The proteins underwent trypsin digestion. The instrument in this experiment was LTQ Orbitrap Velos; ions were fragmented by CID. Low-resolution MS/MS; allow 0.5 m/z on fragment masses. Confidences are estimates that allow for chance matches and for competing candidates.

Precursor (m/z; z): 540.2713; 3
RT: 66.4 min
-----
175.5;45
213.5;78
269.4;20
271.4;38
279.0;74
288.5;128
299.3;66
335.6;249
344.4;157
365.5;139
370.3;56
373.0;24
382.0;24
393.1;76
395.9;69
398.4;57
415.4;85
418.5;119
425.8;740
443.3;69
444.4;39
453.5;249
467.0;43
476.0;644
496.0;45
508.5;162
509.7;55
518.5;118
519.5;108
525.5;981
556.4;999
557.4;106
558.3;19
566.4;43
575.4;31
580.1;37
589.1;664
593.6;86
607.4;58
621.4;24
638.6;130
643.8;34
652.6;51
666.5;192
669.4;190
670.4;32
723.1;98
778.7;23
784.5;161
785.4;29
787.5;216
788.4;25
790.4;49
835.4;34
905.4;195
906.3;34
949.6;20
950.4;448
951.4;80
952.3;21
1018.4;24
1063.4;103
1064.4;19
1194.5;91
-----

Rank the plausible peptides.
(+229.16)-C(+125.05)DVYDIMHLR (confidence 99%)

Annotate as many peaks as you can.
y4 = 556.4 | b7-H2O^2 = 589.1 | b5^2 = 476.0 | b5 = 950.4 | y5^2 = 335.6 | b8^2 = 666.5 | y5 = 669.4 | y6 = 784.5 | y2 = 288.5 | b4^2 = 418.5 | y4 iso1 = 557.4 | b6 = 1063.4 | b9^2 = 723.1 | b7 = 1194.5 | b5 iso1 = 951.4 | b4 = 835.4 | y5 iso1 = 670.4 | y6 iso1 = 785.4 | b6 iso1 = 1064.4

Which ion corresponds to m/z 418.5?
m/z 418.5, ion b4^2, the first 4 residues (CDVY), charge 2+.

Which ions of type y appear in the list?
y2, y4, y5 and y6.